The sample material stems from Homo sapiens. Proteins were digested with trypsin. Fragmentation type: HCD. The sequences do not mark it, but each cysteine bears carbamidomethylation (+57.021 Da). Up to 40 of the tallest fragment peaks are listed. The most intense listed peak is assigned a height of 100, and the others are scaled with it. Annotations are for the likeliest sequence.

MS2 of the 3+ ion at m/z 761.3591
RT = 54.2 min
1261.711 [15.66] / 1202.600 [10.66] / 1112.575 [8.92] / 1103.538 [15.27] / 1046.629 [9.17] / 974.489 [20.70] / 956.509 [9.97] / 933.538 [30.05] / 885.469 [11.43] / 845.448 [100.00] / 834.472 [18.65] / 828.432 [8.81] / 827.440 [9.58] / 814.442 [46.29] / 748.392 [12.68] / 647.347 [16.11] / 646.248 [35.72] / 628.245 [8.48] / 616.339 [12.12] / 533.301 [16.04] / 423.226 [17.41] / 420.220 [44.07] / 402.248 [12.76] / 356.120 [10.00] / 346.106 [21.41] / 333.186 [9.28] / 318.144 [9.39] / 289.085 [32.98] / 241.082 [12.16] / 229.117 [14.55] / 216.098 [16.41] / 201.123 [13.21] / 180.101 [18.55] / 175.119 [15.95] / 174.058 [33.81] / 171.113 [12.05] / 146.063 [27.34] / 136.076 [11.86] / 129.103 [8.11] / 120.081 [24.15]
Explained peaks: {"175.119": "y1 +R", "333.186": "y3 +TG", "420.220": "y4 +S", "533.301": "y5 +I", "647.347": "y6 +N", "748.392": "y7 +T", "845.448": "y8 +P", "423.226": "y8++", "974.489": "y9 +E", "1103.538": "y10 +E", "1202.600": "y11 +V", "174.058": "b1 +(ac)-M", "289.085": "b2 +D", "346.106": "b3 +G", "646.248": "b6 +SNV", "827.440": "y8-H2O", "628.245": "b6-H2O", "146.063": "a1", "201.123": "int(VT)", "216.098": "int(TN)", "229.117": "int(VE)", "120.081": "imm. F"}
Proposed sequence: (ac)-MDGSNVTSFVVEEPTNISTGR
Estimated confidence: 0.99
Other contenders: nothing close
PTMs: acetylation on the N-terminus
Formula: C95H152N26O37S
Monoisotopic mass: 2281.0532 Da
Error: +1.0 ppm
Matched intensity: 66%
Source protein: Proto-oncogene Mas (MAS1, P04201)
Organism: Homo sapiens
Observed mass: 2281.055 Da